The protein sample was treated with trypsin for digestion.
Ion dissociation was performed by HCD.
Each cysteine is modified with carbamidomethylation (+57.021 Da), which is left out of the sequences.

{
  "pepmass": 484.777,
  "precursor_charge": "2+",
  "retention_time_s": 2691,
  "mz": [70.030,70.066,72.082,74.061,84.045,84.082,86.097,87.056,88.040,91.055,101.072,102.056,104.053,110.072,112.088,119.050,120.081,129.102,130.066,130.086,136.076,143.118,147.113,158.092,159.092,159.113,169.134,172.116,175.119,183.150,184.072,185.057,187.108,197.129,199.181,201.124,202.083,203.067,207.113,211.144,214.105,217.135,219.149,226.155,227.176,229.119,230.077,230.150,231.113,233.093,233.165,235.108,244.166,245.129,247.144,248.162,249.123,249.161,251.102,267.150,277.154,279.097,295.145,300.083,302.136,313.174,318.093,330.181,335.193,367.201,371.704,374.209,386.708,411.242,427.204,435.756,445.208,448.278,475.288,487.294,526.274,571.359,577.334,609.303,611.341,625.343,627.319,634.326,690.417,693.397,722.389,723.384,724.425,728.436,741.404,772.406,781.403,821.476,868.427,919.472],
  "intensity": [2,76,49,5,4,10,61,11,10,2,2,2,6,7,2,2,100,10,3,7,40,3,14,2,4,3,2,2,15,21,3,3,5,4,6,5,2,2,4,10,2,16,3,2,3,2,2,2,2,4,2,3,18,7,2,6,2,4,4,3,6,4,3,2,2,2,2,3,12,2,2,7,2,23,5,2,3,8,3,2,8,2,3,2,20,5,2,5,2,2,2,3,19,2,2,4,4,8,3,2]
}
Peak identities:
147.113 → y1
248.162 → y2
335.193 → y3
448.278 → y4
611.341 → y5
724.425 → y6
821.476 → y7
411.242 → y7++
245.129 → b2
129.102 → y1-H2O
130.086 → y1-NH3
230.150 → y2-H2O
217.135 → a2
183.150 → int PL-CO
201.124 → int LS
211.144 → int PL
249.161 → int LY-CO
277.154 → int LY
374.209 → int PLY
487.294 → int PLYL
70.066 → Imm-P
74.061 → Imm-T
84.082 → Imm-K-NH3
86.097 → Imm-L/I
120.081 → Imm-F
136.076 → Imm-Y
Peptide matches:
- FPLYLSTK, 0.99
Modifications: none
Intensity explained: 62%
Bonds covered: 7 of 7
Precursor neutral mass: 967.539 Da
Stretches of unproven order: none